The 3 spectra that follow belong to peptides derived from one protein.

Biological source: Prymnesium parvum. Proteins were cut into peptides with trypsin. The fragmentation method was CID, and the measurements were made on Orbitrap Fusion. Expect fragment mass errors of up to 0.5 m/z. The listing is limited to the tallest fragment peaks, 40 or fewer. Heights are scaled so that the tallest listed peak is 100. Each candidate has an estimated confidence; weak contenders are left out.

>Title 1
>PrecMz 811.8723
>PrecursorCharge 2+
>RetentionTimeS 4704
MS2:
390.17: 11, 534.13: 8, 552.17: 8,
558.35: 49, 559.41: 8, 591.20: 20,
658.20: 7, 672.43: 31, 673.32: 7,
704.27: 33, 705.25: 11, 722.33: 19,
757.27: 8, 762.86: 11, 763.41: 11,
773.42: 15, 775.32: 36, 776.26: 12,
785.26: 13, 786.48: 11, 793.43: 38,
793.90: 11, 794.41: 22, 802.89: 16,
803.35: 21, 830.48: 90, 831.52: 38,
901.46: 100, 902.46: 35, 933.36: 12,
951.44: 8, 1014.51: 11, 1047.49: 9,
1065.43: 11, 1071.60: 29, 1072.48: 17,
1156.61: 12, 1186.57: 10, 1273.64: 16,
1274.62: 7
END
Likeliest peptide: EGYSDGLAGTNPAGWK
Confidence in the match: 99%
Ions assigned: 901.46 is y9 | 830.48 is y8 | 558.35 is y5 | 793.43 is b8 | 831.52 is y8 isotope | 775.32 is b8-H2O | 902.46 is y9 isotope | 704.27 is b7-H2O | 672.43 is y6 | 1071.60 is y11 | 591.20 is b6-H2O | 722.33 is b7 | 1072.48 is y11 isotope | 802.89 is p-H2O 2+ | 1273.64 is y13 | 773.42 is y7 | 776.26 is b8-H2O isotope | 933.36 is b10-H2O | 1065.43 is b11 | 390.17 is y3 | 705.25 is b7-H2O isotope | 1014.51 is y10 | 1186.57 is y12 | 1047.49 is b11-H2O | 951.44 is b10 | 552.17 is b5 | 559.41 is y5 isotope | 534.13 is b5-H2O | 673.32 is y6 isotope | 1274.62 is y13 isotope

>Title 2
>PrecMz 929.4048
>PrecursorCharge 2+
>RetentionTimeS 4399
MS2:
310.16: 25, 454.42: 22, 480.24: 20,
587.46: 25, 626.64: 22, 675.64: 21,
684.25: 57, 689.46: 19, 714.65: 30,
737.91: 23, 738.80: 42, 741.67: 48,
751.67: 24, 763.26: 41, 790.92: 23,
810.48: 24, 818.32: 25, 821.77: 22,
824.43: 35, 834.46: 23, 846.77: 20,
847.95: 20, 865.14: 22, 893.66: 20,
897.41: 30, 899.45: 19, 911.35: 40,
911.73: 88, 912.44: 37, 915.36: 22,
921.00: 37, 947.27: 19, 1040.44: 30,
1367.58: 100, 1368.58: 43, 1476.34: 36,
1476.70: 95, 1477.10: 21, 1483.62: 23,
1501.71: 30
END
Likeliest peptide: FEVDPTENYHNYAMK
Confidence in the match: 99%
Ions assigned: 1367.58 is y11 | 684.25 is y11 2+ | 741.67 is y12 2+ | 1368.58 is y11 isotope | 763.26 is y6 | 1040.44 is y8 | 818.32 is b7 | 790.92 is b13 2+ | 915.36 is b8-NH3 | 689.46 is b6

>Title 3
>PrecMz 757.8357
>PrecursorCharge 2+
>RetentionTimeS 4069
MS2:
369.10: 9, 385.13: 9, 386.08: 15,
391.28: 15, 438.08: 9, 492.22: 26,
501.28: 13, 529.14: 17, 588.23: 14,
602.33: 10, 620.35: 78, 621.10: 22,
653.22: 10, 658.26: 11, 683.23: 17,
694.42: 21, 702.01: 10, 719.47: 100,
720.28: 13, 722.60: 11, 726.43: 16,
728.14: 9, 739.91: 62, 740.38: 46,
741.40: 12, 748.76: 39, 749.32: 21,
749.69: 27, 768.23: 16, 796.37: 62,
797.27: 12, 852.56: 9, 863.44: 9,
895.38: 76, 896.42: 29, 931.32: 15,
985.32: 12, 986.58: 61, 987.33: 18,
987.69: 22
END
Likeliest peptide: [Gln->pyro-Glu]-QPC[Carbamidomethyl]C[Carbamidomethyl]PGLVQTTDR
Confidence in the match: 99%
Ions assigned: 719.47 is y6 | 620.35 is y5 | 895.38 is b8 | 796.37 is b7 | 986.58 is y9 | 748.76 is p-H2O 2+ | 896.42 is b8 isotope | 492.22 is y4 | 529.14 is b4 | 683.23 is b6 | 391.28 is y3 | 720.28 is y6 isotope | 501.28 is a4 | 797.27 is b7 isotope | 602.33 is y5-H2O | 369.10 is b3

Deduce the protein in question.
GH16 domain-containing protein (AB1Y20_003071, A0AB34JCJ9).

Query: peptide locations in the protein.
QPCCPGLVQTTDR (196-208), FEVDPTENYHNYAMK (472-486), EGYSDGLAGTNPAGWK (736-751).

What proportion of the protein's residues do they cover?
6%, that is 44 of 767 residues.